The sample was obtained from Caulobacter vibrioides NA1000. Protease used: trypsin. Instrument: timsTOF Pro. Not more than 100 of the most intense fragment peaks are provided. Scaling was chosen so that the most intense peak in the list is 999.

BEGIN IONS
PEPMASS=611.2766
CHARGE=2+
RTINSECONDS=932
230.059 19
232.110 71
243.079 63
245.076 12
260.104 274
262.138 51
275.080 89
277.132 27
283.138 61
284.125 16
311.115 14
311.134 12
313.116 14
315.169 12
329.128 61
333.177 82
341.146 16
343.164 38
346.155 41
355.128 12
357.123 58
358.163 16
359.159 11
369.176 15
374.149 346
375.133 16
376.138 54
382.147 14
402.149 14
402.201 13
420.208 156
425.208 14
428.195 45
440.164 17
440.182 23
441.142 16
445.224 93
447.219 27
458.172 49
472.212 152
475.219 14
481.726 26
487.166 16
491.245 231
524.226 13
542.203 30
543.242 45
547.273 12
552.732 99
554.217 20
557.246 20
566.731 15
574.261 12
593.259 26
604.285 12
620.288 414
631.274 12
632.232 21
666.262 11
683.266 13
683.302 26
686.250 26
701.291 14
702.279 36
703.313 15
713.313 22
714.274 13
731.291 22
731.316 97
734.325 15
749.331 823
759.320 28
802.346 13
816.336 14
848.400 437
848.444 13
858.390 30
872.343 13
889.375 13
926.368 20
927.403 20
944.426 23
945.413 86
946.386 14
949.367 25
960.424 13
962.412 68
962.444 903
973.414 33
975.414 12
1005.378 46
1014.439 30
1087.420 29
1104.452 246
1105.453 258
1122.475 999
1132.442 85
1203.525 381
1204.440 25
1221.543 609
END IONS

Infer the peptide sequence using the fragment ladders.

Neutral mass 1220.539 Da (precursor m/z 611.2766, 2+).

y series, read from the C-terminus, starting from water plus a proton (19.018):
y2 262.138: +243.120 = possibly D + K, or G + W, or R + S (order not shown)
y3 333.177: +71.039 = A
y4 420.208: +87.031 = S
y5 491.245: +71.037 = A
y6 620.288: +129.043 = E
y7 749.331: +129.043 = E
y8 848.400: +99.069 = V
y9 962.444: +114.044 = N
y10 1122.475: +160.031 = C(+57.02)
Delta mass, final y ion to intact peptide (MH+): 99.07 = V

From a start of one proton (1.007), the b ions read from the N-terminal end:
b2 260.104: +259.097 = possibly C(+57.02) + V, or M + Q (order not shown)
b3 374.149: +114.045 = N
b 802.346: +428.197 = a gap, left open
b 889.375: +87.029 = S
Last b ion to MH+ minus water: 314.16 = possibly K + W (order not shown)

Partial sequence: VC[Carbamidomethyl]NVEEASA{243.120}.

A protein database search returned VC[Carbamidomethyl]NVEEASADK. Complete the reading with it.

DK accounts for the 243.120 gap (calc. 243.122).
Whole peptide: calculated 1220.534 Da, measured 1220.539.

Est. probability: 99%
Explained peaks: [(232.110, "a2"), (260.104, "b2"), (262.138, "y2"), (275.080, "int C[Carbamidomethyl]N"), (315.169, "y3-H2O"), (333.177, "y3"), (343.164, "int NVE"), (346.155, "a3"), (357.123, "b3-NH3"), (358.163, "int VEE"), (374.149, "b3"), (402.201, "y4-H2O"), (420.208, "y4"), (481.726, "y9++"), (491.245, "y5"), (552.732, "y10-H2O++"), (620.288, "y6"), (714.274, "b6-NH3"), (731.316, "y7-H2O"), (749.331, "y7"), (802.346, "b7"), (848.400, "y8"), (872.343, "b8-NH3"), (889.375, "b8"), (944.426, "y9-H2O"), (945.413, "y9-NH3"), (962.444, "y9"), (1104.452, "y10-H2O"), (1105.453, "y10-NH3"), (1122.475, "y10"), (1221.543, "parent")]